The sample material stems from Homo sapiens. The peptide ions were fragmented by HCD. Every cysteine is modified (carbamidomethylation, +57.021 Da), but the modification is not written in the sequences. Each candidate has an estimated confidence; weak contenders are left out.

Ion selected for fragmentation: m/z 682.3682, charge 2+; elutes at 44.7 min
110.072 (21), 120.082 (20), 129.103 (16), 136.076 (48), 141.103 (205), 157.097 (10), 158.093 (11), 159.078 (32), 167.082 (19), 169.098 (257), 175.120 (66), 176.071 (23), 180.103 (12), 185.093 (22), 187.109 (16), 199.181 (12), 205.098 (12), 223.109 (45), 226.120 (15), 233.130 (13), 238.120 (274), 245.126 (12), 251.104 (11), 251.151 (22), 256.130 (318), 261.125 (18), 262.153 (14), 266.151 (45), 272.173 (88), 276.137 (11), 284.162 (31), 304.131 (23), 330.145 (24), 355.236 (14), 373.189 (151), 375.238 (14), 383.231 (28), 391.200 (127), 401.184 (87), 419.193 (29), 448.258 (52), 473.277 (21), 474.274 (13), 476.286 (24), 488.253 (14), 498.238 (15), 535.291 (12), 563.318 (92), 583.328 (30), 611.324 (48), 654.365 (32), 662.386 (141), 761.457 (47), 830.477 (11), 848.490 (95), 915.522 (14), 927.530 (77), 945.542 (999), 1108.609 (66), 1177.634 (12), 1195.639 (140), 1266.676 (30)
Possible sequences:
1) PASYPSVVSTLSR (0.99)
PTMs: none | Formula: C60H98N16O20 | Mass error: +5.5 ppm | Matched intensity: 84% | Observed mass: 1362.722 Da | Order taken from the database: none
Labelled peaks:
| m/z | ion |
|---|---|
| 136.076 | imm(Y) |
| 141.103 | a2 |
| 157.097 | internal PS-CO |
| 158.093 | y1-NH3 |
| 159.078 | internal AS |
| 167.082 | internal PS-H2O |
| 169.098 | b2 |
| 175.120 | y1 |
| 185.093 | internal PS |
| 187.109 | internal SV |
| 223.109 | internal SY-CO |
| 233.130 | internal YP-CO |
| 238.120 | b3-H2O |
| 245.126 | y2-NH3 |
| 251.104 | internal SY |
| 256.130 | b3 |
| 261.125 | internal YP |
| 262.153 | y2 |
| 266.151 | internal PSV-H2O |
| 284.162 | internal PSV |
| 375.238 | y3 |
| 383.231 | internal PSVV |
| 391.200 | a4 |
| 401.184 | b4-H2O |
| 419.193 | b4 |
| 473.277 | y9^2 |
| 476.286 | y4 |
| 498.238 | b5-H2O |
| 563.318 | y5 |
| 662.386 | y6 |
| 761.457 | y7 |
| 830.477 | y8-H2O |
| 848.490 | y8 |
| 927.530 | y9-H2O |
| 945.542 | y9 |
| 1108.609 | y10 |
| 1177.634 | y11-H2O |
| 1195.639 | y11 |
| 1266.676 | y12 |